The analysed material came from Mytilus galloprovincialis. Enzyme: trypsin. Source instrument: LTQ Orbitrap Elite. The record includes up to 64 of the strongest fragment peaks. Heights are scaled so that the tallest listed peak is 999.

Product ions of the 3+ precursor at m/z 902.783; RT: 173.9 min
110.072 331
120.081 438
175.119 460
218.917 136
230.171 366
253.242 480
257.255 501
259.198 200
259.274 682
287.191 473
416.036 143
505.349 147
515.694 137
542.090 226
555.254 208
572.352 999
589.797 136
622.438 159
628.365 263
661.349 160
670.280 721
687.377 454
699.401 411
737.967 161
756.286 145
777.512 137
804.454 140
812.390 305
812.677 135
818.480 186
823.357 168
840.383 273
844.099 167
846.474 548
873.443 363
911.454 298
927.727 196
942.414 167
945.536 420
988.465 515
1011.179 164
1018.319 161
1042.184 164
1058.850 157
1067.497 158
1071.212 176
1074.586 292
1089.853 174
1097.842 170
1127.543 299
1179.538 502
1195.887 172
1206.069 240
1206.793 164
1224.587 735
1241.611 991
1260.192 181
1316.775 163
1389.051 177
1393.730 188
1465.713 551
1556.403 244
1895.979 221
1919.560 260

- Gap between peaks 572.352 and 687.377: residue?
  A gap of 115.025 fits aspartate (D), residue mass 115.027.

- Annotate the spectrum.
  120.081 immonium F, 175.119 y1+, 230.171 intact tag, 259.198 a1+, 287.191 b1+, 555.254 internal PRDAD, 572.352 y5+, 628.365 b4+, 670.280 internal PRDADD, 687.377 y6+, 699.401 b5+, 818.480 a6+, 846.474 b6+, 873.443 y8+, 945.536 b7+, 988.465 y9+, 1074.586 b8+, 1127.543 y10-NH3+, 1224.587 y11-NH3+, 1241.611 y11+, 1465.713 b11+

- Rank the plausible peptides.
  [TMT6plex]-GPPFAFVEFEDPRDADDAVVQR
Chance of being right: 0.99
Alternatives: none close

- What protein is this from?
  Splicing factor, arginine/serine-rich 1/9 (MGAL_10B015778, A0A8B6C5Q8), residues 82 to 103 (not unique: other genes encoding it, 1).

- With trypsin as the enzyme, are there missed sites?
  It contains 1, located after R13.

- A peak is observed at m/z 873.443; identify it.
  The ion at m/z 873.443 is y8+, corresponding to the last 8 residues (ADDAVVQR), charge 1+.